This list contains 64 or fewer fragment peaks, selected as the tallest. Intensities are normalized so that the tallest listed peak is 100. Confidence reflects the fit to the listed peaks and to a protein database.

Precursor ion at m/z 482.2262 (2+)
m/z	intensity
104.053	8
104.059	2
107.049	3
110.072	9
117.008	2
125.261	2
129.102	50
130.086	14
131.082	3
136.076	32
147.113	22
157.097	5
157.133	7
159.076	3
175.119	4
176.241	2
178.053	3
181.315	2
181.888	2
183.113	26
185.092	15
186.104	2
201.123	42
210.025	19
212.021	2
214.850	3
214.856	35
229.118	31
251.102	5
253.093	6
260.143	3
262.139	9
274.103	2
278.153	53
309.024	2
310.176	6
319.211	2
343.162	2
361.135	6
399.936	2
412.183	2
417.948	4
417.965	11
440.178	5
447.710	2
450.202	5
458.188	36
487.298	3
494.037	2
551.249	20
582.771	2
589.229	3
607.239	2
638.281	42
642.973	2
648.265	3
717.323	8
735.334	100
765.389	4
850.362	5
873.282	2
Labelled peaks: immonium M (104.053); y1-H2O (129.102); y1-NH3 (130.086); internal-TG-CO (131.082); y1 (147.113); internal-PS-CO (157.097); internal-TG (159.076); internal-PS (185.092); a2 (201.123); b2 (229.118); y2-H2O (260.143); internal-TGD (274.103); y2 (278.153); internal-PSTG (343.162); internal-STGD (361.135); y4 (450.202); internal-PSTGD (458.188); y5 (551.249); internal-PSTGDM (589.229); y6 (638.281); y7-H2O (717.323); y7 (735.334); y8 (850.362)
Candidate: LDPSTGDMK [0.99]
Molecular formula: C39H66N10O16S
Theoretical neutral mass: 962.4379 Da
Mass error: -0.1 ppm
Explained intensity: 67%
Protein's organism: Synechocystis sp.
Order not fixed by the main ion series: G6-D7

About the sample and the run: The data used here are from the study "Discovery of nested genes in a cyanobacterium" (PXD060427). The sample derives from Synechocystis sp. PCC 6803. Sample details: strain: PCC 6803; material: cells; genotype: wild type with plasmid pVZ322S expressing Slr1079-3xFLAG; treatment: bait: Slr1079-3xFLAG; time: 24 h after rhamnose induction; medium: CD medium (high-density cultivation); extract: anti-FLAG co-immunoprecipitation eluate. The protease used was trypsin. The peptides were measured on Q Exactive HF. Fragments with a clear isotope pattern were recalculated as singly charged ions.